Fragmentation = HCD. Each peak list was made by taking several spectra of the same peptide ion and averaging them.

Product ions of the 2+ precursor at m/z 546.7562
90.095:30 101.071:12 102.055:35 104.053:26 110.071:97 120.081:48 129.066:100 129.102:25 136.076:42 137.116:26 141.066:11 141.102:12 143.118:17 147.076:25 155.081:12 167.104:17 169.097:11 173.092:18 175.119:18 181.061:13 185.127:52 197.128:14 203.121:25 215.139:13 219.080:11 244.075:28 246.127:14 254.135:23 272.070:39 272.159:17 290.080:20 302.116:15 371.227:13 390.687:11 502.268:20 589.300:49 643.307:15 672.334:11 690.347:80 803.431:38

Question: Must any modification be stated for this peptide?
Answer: Yes, record carbamidomethylation on C2 and a heavy SILAC label on R9.

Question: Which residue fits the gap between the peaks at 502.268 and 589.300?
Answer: The match is serine (S): gap 87.032, residue mass 87.032.

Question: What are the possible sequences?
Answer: EC[Carbamidomethyl]ITSMVSR[Label:13C(6)15N(4)]
Match probability: 99%
Could also be: none found

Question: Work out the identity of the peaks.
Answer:
mz,ion
690.347,y6
185.127,y1
589.300,y5
272.070,b2-H2O
803.431,y7
102.055,a1
104.053,imm. M
502.268,y4
290.080,b2
272.159,y2
371.227,y3
672.334,y6-H2O